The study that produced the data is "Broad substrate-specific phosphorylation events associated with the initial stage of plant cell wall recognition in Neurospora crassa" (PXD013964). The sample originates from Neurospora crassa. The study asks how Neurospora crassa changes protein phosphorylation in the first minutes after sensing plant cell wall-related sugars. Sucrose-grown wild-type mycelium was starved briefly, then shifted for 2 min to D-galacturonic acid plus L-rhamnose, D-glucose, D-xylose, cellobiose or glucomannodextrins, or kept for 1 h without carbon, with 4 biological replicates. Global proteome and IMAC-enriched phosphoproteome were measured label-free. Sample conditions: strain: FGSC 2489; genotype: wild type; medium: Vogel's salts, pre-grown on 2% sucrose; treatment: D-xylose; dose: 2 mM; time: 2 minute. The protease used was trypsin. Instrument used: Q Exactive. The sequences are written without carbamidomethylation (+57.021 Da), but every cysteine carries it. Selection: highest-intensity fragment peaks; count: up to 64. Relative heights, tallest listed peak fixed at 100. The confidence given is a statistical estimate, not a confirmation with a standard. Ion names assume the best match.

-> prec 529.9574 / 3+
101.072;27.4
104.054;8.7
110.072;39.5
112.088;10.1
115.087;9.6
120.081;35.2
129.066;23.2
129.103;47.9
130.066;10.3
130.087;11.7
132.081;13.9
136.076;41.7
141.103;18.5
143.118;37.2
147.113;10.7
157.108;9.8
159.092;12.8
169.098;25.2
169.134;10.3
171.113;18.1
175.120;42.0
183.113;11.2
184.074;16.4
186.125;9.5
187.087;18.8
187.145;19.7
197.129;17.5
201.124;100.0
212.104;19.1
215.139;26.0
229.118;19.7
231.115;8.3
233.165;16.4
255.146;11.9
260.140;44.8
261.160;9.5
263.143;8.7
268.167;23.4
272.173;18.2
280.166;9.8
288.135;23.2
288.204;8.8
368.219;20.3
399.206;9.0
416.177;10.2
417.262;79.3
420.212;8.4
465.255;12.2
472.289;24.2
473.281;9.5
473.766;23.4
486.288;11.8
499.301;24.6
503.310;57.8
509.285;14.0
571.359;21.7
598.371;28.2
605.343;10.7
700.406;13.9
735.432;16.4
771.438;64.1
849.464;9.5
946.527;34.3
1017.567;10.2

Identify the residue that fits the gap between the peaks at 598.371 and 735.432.
With a residue mass of 137.059, histidine (H) matches the gap of 137.061.

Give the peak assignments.
175.12: y1 +R
272.17: y2 +P
499.30: y4 +NL
598.37: y5 +V
735.43: y6 +H
368.22: y6 2+
946.53: y8 +PN
473.77: y8 2+
1017.57: y9 +A
509.29: y9 2+
229.12: b2 +DL
157.11: y1-H2O
255.15: y2-NH3
465.26: y8-NH3 2+
201.12: a2
101.07: imm. Q
110.07: imm. H
112.09: imm. R-NH3

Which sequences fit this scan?
DLQTLAPNHVNLPR - confident

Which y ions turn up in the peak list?
y1, y2, y4, y5, y6, y8 and y9.